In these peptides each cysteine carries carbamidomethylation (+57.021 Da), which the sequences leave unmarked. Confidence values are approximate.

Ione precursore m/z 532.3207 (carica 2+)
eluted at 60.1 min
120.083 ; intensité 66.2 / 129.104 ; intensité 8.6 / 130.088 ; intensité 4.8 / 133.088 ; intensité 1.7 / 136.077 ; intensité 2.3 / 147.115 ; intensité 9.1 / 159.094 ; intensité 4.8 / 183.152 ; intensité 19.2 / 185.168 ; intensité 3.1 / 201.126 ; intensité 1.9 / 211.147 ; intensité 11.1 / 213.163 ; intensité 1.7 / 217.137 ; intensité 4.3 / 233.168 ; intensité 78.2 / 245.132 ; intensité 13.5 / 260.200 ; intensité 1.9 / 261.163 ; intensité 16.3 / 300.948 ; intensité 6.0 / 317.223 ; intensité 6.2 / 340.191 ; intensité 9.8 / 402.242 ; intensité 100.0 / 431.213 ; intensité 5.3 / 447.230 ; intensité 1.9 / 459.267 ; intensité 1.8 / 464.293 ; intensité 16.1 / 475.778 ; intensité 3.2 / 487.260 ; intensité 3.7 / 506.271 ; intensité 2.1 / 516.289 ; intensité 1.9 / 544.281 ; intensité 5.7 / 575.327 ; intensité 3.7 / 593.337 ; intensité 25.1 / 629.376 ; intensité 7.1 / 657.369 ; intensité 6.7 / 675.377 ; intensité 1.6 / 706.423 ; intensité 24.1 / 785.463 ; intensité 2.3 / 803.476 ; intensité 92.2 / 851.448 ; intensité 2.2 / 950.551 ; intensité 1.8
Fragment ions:
* 147.115 = y1
* 260.200 = y2
* 317.223 = y3
* 464.293 = y4
* 593.337 = y5
* 706.423 = y6
* 803.476 = y7
* 402.242 = y7++
* 950.551 = y8
* 475.778 = y8++
* 261.163 = b2
* 129.104 = y1-H2O
* 130.088 = y1-NH3
* 575.327 = y5-H2O
* 785.463 = y7-H2O
* 233.168 = a2
* 183.152 = int. PL-CO
* 211.147 = int. PL
* 217.137 = int. FP-CO
* 245.132 = int. FP
* 340.191 = int. PLE
* 447.230 = int. LEFG
* 487.260 = int. FPLE
* 544.281 = int. PLEFG
* 657.369 = int. PLEFGL
* 120.083 = imm F
Call: LFPLEFGLK - 0.99
PTMs: none
Molecular formula: C54H82N10O12
Error: +14.5 ppm
Cleavages seen: 8 of 8
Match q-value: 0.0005
Order not fixed by the main ion series: none

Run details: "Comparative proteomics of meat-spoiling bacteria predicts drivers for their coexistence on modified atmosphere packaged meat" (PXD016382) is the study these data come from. The sample: material: bacterial cells; medium: meat simulation medium; time: exponential growth phase. The proteins were cleaved with trypsin. The instrument was Q Exactive HF-X, and the fragmentation method was HCD.